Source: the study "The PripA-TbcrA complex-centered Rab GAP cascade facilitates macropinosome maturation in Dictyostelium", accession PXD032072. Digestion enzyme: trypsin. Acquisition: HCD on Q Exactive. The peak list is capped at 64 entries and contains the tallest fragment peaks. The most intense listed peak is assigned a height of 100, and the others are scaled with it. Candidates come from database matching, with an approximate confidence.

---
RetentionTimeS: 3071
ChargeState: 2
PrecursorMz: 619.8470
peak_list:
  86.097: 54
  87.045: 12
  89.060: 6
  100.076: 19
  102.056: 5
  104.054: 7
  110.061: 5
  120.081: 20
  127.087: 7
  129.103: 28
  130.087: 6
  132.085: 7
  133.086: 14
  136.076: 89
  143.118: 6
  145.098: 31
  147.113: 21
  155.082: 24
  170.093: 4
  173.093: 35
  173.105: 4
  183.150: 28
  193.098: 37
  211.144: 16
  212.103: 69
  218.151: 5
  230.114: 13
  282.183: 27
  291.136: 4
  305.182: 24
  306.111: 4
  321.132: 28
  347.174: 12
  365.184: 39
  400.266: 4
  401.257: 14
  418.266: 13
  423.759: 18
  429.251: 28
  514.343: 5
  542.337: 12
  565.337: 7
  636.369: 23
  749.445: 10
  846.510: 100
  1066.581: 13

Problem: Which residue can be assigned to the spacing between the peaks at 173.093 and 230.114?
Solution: Observed 57.021, residue mass 57.021, matched to glycine (G).

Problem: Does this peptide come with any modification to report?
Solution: None to report.

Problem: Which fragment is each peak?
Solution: y1 at 147.113, y2 at 218.151, y3 at 305.182, y4 at 418.266, y5 at 565.337, y6 at 636.369, y7 at 749.445, y8 at 846.510, y8^2+ at 423.759, y10 at 1066.581, b2 at 173.093, b3 at 230.114, y1-18 at 129.103, y1-17 at 130.087, b2-18 at 155.082, b3-18 at 212.103, a2 at 145.098, internal PL-28 at 183.150, internal PL at 211.144, internal PLA at 282.183, internal PLAF at 429.251, internal PLAFI at 542.337, Imm-L/I at 86.097, Imm-F at 120.081, Imm-Y at 136.076

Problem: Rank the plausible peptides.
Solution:
1. ATGYPLAFISAK, probability 0.99

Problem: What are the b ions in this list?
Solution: b2 and b3.

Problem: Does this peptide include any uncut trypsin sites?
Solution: It has none.